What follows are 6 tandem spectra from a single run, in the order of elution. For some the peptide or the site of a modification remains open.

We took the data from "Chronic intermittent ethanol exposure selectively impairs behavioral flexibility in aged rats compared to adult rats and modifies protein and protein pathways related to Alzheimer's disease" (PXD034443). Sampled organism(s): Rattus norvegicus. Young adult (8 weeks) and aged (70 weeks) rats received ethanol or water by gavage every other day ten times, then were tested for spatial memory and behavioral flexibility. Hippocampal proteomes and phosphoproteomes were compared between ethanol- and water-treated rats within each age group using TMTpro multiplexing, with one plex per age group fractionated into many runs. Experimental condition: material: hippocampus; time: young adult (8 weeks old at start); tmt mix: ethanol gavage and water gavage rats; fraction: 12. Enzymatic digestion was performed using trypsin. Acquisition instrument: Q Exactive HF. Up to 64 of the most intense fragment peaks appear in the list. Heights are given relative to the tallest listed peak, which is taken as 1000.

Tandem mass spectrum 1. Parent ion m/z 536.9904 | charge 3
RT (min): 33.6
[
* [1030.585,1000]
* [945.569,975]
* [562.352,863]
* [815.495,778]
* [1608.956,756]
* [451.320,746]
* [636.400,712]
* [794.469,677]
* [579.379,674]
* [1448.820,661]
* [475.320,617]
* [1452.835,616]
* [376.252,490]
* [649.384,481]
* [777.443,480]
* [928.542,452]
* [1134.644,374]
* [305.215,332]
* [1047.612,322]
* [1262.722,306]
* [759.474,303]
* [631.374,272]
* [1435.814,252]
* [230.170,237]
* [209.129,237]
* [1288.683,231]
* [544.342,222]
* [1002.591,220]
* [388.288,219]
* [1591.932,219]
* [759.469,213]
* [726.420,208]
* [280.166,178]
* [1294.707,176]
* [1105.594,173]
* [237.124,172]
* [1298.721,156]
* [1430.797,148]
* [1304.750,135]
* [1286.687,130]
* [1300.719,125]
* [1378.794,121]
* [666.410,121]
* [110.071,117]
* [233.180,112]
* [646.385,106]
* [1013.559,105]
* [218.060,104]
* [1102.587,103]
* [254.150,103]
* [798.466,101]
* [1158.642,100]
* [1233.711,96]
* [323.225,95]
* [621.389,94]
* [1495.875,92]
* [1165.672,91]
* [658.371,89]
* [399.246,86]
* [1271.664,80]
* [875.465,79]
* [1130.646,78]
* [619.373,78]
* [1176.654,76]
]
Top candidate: (+304.21)-GLS(-18.01)ATVTGGQK(+304.21)
Probability correct: 45%
Other possibilities: (+304.21)-GLSAT(-18.01)VTGGQK(+304.21), probability 40%
Positional isomers that this scan does not fully resolve.
Observed mass: 1607.949 Da
Annotation (first sequence):
  451.320 y1+ +K(+304.21)
  579.379 y2+ +Q
  636.400 y3+ +G
  794.469 y5+ +TG
  1134.644 y9+
  475.320 b2+ +(+304.21)-GL
  544.342 b3+ +S(-18.01)
  815.495 b6+ +ATV
  1030.585 b9+ +TGG
  1158.642 b10+ +Q
  562.352 y2-NH3+
  619.373 y3-NH3+
  777.443 y5-NH3+
  1047.612 y8-H2O+
  1002.591 a9+
  1130.646 a10+
  1608.956 parent+
  254.150 int(LS(-18.01)A)
  305.215 tag ion

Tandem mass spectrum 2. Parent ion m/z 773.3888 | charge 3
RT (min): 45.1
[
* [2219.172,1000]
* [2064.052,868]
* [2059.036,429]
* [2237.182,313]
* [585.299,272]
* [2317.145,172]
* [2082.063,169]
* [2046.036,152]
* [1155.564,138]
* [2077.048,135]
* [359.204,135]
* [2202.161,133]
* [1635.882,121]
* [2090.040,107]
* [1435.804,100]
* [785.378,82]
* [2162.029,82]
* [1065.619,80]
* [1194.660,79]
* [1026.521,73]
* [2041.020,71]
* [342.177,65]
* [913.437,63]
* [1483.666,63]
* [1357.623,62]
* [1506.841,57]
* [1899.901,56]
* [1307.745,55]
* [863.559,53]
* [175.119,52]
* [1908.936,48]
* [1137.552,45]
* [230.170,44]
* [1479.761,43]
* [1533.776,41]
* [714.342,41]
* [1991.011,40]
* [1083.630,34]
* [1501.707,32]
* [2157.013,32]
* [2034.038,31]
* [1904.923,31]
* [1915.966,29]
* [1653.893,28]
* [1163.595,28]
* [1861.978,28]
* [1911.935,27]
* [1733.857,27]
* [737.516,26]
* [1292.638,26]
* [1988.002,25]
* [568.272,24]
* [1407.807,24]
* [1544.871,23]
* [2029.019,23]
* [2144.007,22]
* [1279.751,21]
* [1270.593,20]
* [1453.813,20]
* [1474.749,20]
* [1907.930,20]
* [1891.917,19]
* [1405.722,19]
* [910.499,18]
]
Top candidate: (+304.21)-K(+304.21)GS(+79.97)SDELQAEPEPSR
Probability correct: 98%
Other possibilities: none close
Matched intensity: 30%
Observed mass: 2317.145 Da
Residues the ladder does not order: G2-S3, P11-E12, P13-S14
Annotation:
  175.119 y1+ +R
  359.204 y3+ +PS
  585.299 y5+ +PE
  714.342 y6+ +E
  785.378 y7+ +A
  913.437 y8+ +Q
  1026.521 y9+ +L
  1155.564 y10+ +E
  1270.593 y11+ +D
  1357.623 y12+ +S
  737.516 b1+ +(+304.21)-K(+304.21)
  1163.595 b5+
  1292.638 b6+ +E
  1405.722 b7+ +L
  1533.776 b8+ +Q
  1733.857 b10+ +AE
  342.177 y3-NH3+
  568.272 y5-NH3+
  1137.552 y10-H2O+
  1483.666 y14-H3PO4+
  863.559 b3-H3PO4+
  1065.619 b5-H3PO4+
  1194.660 b6-H3PO4+
  1307.745 b7-H3PO4+
  1435.804 b8-H3PO4+
  1506.841 b9-H3PO4+
  1635.882 b10-H3PO4+
  1861.978 b12-H3PO4+

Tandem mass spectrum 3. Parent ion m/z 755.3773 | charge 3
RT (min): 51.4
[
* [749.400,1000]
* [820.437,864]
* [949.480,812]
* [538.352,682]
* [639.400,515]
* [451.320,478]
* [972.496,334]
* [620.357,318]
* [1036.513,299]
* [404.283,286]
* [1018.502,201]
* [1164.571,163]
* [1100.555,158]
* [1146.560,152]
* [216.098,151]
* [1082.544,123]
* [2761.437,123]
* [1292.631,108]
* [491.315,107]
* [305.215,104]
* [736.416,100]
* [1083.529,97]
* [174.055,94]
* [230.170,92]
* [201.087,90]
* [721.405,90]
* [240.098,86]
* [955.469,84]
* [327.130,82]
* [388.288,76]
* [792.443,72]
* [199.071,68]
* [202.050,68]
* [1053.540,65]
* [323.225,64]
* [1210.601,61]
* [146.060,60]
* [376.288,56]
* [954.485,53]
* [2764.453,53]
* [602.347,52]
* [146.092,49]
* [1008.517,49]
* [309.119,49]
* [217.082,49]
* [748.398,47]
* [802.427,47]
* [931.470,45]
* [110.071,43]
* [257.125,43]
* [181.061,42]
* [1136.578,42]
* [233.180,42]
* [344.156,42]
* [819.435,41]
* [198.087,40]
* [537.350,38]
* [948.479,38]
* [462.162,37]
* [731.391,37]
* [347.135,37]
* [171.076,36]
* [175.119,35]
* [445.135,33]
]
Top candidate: (+304.21)-VSEEAESQQW(+31.99)DTSK(+304.21)
Probability correct: 90%
Other possibilities: none close
Matched intensity: 86%
Observed mass: 2263.110 Da
Residues the ladder does not order: W10-D11
Annotation:
  451.320 y1+ +K(+304.21)
  538.352 y2+ +S
  639.400 y3+ +T
  972.496 y5+ +W(+31.99)D
  1100.555 y6+ +Q
  404.283 b1+ +(+304.21)-V
  491.315 b2+ +S
  620.357 b3+ +E
  749.400 b4+ +E
  820.437 b5+ +A
  949.480 b6+ +E
  1036.513 b7+ +S
  1164.571 b8+ +Q
  1292.631 b9+ +Q
  736.416 y4-H2O+
  954.485 y5-H2O+
  955.469 y5-NH3+
  1082.544 y6-H2O+
  1083.529 y6-NH3+
  1210.601 y7-H2O+
  602.347 b3-H2O+
  731.391 b4-H2O+
  802.427 b5-H2O+
  931.470 b6-H2O+
  1018.502 b7-H2O+
  1146.560 b8-H2O+
  376.288 a1+
  721.405 a4+
  792.443 a5+
  1008.517 a7+
  1136.578 a8+
  198.087 int(SQ-H2O)
  199.071 int(SE-H2O)
  201.087 int(EA)
  216.098 int(SQ)
  217.082 int(SE)
  257.125 int(QQ)
  344.156 int(SQQ)
  347.135 int(QW(+31.99))
  462.162 int(QW(+31.99)D)
  305.215 tag ion

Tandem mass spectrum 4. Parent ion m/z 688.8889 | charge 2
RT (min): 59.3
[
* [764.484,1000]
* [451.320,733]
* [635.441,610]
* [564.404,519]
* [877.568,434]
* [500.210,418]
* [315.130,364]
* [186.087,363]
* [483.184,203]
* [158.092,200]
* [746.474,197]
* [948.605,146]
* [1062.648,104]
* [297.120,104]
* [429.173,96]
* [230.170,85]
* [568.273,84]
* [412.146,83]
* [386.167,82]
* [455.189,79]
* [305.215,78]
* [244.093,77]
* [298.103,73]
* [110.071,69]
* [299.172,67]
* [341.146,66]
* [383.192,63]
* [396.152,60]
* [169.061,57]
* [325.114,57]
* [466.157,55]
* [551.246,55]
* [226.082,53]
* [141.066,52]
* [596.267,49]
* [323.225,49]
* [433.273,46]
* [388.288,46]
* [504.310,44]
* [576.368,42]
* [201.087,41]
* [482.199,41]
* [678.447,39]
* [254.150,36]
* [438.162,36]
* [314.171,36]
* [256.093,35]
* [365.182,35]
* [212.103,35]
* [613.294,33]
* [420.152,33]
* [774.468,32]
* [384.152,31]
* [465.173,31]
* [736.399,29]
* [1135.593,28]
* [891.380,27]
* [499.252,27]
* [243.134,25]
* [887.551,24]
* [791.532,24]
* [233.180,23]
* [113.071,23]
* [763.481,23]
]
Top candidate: NAENAIEALK(+304.21)
Probability correct: 99%
Other possibilities: none close
Matched intensity: 81%
Observed mass: 1375.763 Da
Residues the ladder does not order: N1-A2
Annotation:
  451.320 y1+ +K(+304.21)
  564.404 y2+ +L
  635.441 y3+ +A
  764.484 y4+ +E
  877.568 y5+ +I
  948.605 y6+ +A
  1062.648 y7+ +N
  186.087 b2+ +NA
  315.130 b3+ +E
  429.173 b4+ +N
  500.210 b5+ +A
  613.294 b6+ +I
  746.474 y4-H2O+
  169.061 b2-NH3+
  297.120 b3-H2O+
  298.103 b3-NH3+
  412.146 b4-NH3+
  482.199 b5-H2O+
  483.184 b5-NH3+
  596.267 b6-NH3+
  158.092 a2+
  201.087 int(AE)
  226.082 int(EN-H2O)
  243.134 int(IE)
  244.093 int(EN)
  299.172 int(NAI)
  314.171 int(AIE)
  386.167 int(AENA)
  305.215 tag ion

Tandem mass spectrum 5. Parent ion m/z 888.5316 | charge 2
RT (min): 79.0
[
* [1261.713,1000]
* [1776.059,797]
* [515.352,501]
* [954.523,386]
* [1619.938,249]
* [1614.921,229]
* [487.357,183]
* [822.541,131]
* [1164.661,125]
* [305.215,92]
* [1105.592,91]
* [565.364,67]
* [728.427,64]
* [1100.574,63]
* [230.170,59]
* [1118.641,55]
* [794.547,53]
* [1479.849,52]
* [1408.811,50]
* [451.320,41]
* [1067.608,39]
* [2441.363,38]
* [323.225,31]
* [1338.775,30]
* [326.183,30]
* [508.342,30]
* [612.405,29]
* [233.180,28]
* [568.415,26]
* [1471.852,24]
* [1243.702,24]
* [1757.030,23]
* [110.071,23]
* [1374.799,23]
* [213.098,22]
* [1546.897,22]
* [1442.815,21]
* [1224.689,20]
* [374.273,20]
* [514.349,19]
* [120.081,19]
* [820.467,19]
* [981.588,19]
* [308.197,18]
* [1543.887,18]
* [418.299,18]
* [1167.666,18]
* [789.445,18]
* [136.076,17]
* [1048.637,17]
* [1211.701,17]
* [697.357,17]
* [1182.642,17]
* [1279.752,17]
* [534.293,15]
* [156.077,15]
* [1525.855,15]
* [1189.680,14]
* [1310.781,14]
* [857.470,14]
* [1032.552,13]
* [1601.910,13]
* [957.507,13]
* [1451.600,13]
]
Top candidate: (+304.21)-PLPPLPEYGGK(+304.21)
Probability correct: 99%
Other possibilities: none close
Matched intensity: 72%
Observed mass: 1775.049 Da
Residues the ladder does not order: none
Annotation:
  451.320 y1+ +K(+304.21)
  508.342 y2+ +G
  565.364 y3+ +G
  728.427 y4+ +Y
  857.470 y5+ +E
  954.523 y6+ +P
  1067.608 y7+ +L
  1164.661 y8+ +P
  1261.713 y9+ +P
  1374.799 y10+ +L
  515.352 b2+ +(+304.21)-PL
  612.405 b3+ +P
  822.541 b5+ +PL
  1048.637 b7+ +PE
  1211.701 b8+ +Y
  1243.702 y9-H2O+
  374.273 a1+
  487.357 a2+
  794.547 a5+
  1776.059 parent+
  308.197 int(LPP)
  534.293 int(PPLPE)
  697.357 int(PPLPEY)
  136.076 immonium Y
  305.215 tag ion

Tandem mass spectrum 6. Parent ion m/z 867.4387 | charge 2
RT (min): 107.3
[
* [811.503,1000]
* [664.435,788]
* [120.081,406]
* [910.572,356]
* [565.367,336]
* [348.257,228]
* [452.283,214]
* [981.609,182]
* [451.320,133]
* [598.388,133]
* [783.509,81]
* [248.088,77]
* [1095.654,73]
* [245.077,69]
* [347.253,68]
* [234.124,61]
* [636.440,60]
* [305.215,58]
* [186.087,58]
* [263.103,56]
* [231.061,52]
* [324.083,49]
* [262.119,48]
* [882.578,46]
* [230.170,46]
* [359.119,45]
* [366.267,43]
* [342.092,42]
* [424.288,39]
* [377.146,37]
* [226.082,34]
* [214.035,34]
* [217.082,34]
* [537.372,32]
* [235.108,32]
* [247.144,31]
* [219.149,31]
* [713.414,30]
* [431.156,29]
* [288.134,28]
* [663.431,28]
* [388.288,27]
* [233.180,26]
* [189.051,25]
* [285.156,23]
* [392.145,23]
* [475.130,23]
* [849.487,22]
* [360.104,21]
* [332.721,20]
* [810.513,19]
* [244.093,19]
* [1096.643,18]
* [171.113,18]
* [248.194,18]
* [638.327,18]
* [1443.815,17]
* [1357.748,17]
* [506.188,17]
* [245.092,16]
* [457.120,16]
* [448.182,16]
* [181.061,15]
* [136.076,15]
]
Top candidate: (+304.21)-FLVFVANFDEND
Probability correct: 99%
Other possibilities: none close
Matched intensity: 80%
Observed mass: 1732.863 Da
Residues the ladder does not order: F8-D9, N11-D12
Annotation:
  248.088 y2+ +ND
  452.283 b1+ +(+304.21)-F
  565.367 b2+ +L
  664.435 b3+ +V
  811.503 b4+ +F
  910.572 b5+ +V
  981.609 b6+ +A
  1095.654 b7+ +N
  1357.748 b9+ +FD
  231.061 y2-NH3+
  359.119 y3-H2O+
  360.104 y3-NH3+
  475.130 y4-NH3+
  424.288 a1+
  537.372 a2+
  636.440 a3+
  783.509 a4+
  882.578 a5+
  171.113 int(VA)
  186.087 int(AN)
  217.082 int(DE-CO)
  219.149 int(VF-CO)
  226.082 int(EN-H2O)
  234.124 int(NF-CO)
  235.108 int(FD-CO)
  244.093 int(EN)
  245.077 int(DE)
  247.144 int(VF)
  262.119 int(NF)
  263.103 int(FD)
  285.156 int(VAN)
  377.146 int(NFD)
  392.145 int(FDE)
  448.182 int(ANFD)
  506.188 int(NFDE)
  120.081 immonium F
  305.215 tag ion